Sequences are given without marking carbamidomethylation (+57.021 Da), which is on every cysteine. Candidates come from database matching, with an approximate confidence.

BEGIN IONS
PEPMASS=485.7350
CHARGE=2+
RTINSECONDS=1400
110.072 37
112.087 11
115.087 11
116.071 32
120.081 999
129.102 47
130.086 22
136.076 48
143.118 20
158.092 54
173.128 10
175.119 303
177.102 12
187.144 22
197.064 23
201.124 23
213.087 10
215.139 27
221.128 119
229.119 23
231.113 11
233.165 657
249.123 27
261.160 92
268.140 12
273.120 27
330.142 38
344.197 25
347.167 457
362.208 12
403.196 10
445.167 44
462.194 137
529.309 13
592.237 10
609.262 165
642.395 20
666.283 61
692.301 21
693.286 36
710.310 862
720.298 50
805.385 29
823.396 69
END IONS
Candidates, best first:
#1 FITFDGDR | 99%
PTMs: none; Formula: C44H63N11O14; Cleavages seen: 6 of 7; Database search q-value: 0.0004; Protein's organism: Homo sapiens; Peptide ends: one end was not made by the enzyme; Order not fixed by the main ion series: G6-D7
Labelled peaks:
112.087: imm R-NH3
120.081: imm F
158.092: y1-NH3+
175.119: y1+
187.144: internal IT-CO
215.139: internal IT
221.128: internal TF-CO
231.113: internal TF-H2O
233.165: a2+
249.123: internal TF
261.160: b2+
273.120: y2-NH3+
330.142: y3-NH3+
344.197: b3-H2O+
347.167: y3+
362.208: b3+
403.196: y7-H2O++
445.167: y4-NH3+
462.194: y4+
592.237: y5-NH3+
609.262: y5+
692.301: y6-H2O+
693.286: y6-NH3+
710.310: y6+
805.385: y7-H2O+
823.396: y7+

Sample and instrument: This one is from Homo sapiens. Enzyme used for proteolysis: trypsin. For these measurements the instrument was Q Exactive HF.